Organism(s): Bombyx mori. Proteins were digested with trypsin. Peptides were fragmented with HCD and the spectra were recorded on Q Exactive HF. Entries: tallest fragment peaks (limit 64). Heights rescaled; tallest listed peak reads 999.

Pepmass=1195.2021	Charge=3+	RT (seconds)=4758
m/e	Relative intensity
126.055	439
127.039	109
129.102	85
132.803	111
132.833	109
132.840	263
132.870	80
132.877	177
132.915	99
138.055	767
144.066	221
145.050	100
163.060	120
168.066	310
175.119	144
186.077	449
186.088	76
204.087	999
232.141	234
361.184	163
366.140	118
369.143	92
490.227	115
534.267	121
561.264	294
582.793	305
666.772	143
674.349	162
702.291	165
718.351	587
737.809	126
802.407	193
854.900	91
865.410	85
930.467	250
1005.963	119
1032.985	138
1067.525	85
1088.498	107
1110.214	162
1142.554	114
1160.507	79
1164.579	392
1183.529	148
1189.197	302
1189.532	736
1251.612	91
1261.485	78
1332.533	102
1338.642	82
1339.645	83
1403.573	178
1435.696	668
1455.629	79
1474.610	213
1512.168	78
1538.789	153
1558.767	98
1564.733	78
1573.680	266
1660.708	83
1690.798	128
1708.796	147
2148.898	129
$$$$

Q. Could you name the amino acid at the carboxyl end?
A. Arginine, R.

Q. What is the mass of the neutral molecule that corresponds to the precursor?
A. 3582.584 Da, calculated as (m/z − 1.00728) × 3.

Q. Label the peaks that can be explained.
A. y1 +R 175.119 | y2 +G 232.141 | y3 +E 361.184 | y4 +E 490.227 | y5 +A 561.264 | y6 +I 674.349 | y7 +Q 802.407 | y8 +Q 930.467 | y9 +H 1067.525 | y9^2 534.267 | y10 +P 1164.579 | y10^2 582.793 | y11 +S 1251.612 | y12 +S 1338.642 | y13 +P 1435.696 | y13^2 718.351 | y14 +E 1564.733 | y16 +GS 1708.796 | y16^2 854.900 | y19^2 +SSQ 1005.963 | b11 1332.533 | b11^2 666.772 | b12 +A 1403.573 | b12^2 702.291 | b13 +A 1474.610 | b13^2 737.809 | b14 +V 1573.680 | b15 +S 1660.708 | b20 2148.898 | b27^2 1455.629 | b28^2 +I 1512.168 | prec-18^3 1189.197 | prec-17^3 1189.532 | int. QG 186.088 | y12+i 1339.645

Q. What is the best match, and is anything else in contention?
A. EWEESRGEEEAAAVSSQGSEPSSPHQQIAEEGR
Estimated probability: 99%